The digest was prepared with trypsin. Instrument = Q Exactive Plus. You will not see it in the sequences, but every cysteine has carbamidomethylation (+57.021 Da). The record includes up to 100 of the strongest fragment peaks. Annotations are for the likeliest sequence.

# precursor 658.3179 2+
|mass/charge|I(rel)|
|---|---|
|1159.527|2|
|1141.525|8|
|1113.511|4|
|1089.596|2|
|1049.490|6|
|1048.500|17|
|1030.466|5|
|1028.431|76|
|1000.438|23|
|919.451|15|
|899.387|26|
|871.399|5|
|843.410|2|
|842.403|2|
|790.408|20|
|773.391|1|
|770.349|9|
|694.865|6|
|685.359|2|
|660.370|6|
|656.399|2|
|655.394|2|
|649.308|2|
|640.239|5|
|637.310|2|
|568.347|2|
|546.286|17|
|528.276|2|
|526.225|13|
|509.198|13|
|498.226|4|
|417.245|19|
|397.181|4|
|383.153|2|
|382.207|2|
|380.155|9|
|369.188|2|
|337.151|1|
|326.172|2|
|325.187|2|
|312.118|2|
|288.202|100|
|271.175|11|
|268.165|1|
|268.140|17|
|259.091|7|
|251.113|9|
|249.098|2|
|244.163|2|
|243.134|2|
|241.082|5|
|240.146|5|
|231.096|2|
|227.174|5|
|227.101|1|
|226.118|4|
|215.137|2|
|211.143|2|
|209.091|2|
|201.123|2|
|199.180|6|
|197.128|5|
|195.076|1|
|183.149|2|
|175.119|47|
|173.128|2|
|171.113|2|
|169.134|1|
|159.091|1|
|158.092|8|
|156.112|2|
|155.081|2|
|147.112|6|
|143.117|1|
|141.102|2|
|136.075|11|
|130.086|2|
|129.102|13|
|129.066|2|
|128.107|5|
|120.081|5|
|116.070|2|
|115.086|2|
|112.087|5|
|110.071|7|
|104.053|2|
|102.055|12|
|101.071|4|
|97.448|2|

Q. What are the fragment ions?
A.
101.07 Imm-Q
102.06 Imm-E
104.05 Imm-M
112.09 Imm-R-NH3
158.09 y1-NH3
175.12 y1
215.14 int LE-CO
231.10 int EE-CO
240.15 a2
241.08 int EE-H2O
243.13 int LE
251.11 b2-NH3
259.09 int EE
268.14 b2
271.18 y2-NH3
288.20 y2
369.19 a3
380.16 b3-NH3
397.18 b3
417.25 y3
498.23 a4
509.20 b4-NH3
526.23 b4
528.28 y4-H2O
546.29 y4
640.24 b5-NH3
649.31 precursor-H2O 2+
770.35 b6
773.39 y6-NH3
790.41 y6
871.40 a7
899.39 b7
919.45 y7
1000.44 a8
1028.43 b8
1048.50 y8
1141.53 b9

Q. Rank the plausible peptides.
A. [-17.0265]-QREEMLEEIR 99%

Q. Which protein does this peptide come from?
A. Isoform 2 of Leucine-rich repeat flightless-interacting protein 1 (Lrrfip1, Q3UZ39-2), residues 359 to 368; it is shared, with other genes numbering 4.

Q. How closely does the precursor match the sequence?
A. The computed m/z is 658.3192; the error is therefore -1.9 ppm.